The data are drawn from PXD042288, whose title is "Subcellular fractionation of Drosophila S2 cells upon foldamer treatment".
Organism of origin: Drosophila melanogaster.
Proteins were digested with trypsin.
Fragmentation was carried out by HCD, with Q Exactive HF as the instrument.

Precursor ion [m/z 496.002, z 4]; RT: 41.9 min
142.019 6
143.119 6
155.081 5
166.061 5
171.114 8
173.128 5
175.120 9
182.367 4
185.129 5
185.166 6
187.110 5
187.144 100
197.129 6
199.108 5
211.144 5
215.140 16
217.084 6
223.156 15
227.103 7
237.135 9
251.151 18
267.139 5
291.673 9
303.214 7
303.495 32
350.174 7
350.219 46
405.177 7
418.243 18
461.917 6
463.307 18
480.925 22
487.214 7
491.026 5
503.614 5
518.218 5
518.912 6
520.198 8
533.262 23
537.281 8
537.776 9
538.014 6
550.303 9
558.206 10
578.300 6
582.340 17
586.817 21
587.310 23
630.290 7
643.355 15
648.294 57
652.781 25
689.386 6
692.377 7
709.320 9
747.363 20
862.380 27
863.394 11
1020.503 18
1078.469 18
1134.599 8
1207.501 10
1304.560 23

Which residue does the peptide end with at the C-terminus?
Lysine (K).

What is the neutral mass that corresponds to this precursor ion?
Taking the proton mass 1.00728 off the m/z and then multiplying by 4 gives 1979.979 Da.

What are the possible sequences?
TLIVHLPESEDVDDDRK
How sure: secure, 99%
Runners-up: none in contention

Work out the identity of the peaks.
187.144 a2 | 197.129 b2-H2O | 199.108 internal PE-CO | 211.144 internal LP | 215.140 b2 | 217.084 internal ES | 223.156 internal HL-CO | 227.103 internal PE | 237.135 internal VH | 251.151 internal HL | 267.139 y4++ | 303.214 y2 | 350.219 internal IVH | 418.243 y3 | 487.214 y8-H2O++ | 518.912 y13+++ | 533.262 y4 | 558.206 internal PESED | 630.290 y5-H2O | 648.294 y5 | 652.781 y11++ | 709.320 y12++ | 747.363 y6 | 862.380 y7 | 1078.469 y9 | 1207.501 y10 | 1304.560 y11

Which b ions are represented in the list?
b2.

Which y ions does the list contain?
y2, y3, y4, y5, y6, y7, y9, y10, y11, y12 and y13.

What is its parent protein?
Proteasomal ubiquitin receptor ADRM1 homolog (Rpn13, Q7K2G1), residues 268 to 284.

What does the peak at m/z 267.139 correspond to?
m/z 267.139 is due to y4++, that is, the last 4 residues (DDRK), charge 2+.